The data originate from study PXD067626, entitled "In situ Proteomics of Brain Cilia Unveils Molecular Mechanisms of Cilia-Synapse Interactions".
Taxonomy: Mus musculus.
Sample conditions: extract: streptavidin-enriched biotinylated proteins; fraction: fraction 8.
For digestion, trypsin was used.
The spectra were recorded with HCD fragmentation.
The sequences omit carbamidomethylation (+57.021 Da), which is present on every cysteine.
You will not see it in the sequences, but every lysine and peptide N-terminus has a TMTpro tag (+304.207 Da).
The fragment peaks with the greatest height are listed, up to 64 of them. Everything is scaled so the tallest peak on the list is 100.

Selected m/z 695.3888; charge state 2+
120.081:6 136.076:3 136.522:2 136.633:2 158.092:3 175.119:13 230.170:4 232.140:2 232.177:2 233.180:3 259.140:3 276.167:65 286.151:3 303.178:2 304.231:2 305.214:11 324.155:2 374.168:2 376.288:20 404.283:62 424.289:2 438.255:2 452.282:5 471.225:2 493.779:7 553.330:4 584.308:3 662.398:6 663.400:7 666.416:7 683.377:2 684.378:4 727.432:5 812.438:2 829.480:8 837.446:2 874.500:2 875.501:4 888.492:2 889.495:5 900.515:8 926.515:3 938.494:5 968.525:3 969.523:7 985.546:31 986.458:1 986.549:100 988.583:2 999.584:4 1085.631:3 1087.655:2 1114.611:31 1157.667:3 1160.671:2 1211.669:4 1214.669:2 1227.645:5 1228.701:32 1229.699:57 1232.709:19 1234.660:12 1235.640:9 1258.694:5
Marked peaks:
ion	m/z
immonium F	120.081
immonium Y	136.076
y1-NH3	158.092
y1	175.119
y2-NH3	259.140
y2	276.167
intact tag	305.214
y3-NH3	374.168
a1	424.289
b1	452.282
b2	553.330
b3	666.416
b4	829.480
y7	837.446
b5	900.515
y8	938.494
b6	999.584
b7	1114.611
Sequences that fit:
- FTLYAVDTR, high, 99%
Chemical formula: C58[13C]7H101N13[15N]2O18; Calculated mass: 1388.7625 Da; Intensity explained: 28%; Backbone bonds with an ion: 8 of 8; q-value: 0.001; Observed mass: 1388.763 Da; Residues whose order the peaks leave open: none
Looks chimeric with: VPPEFLVQR/2 at m/z 694.91, with y2 303.178, y5 662.398, b4 727.432, b5 874.500, y7 888.492, y8 985.546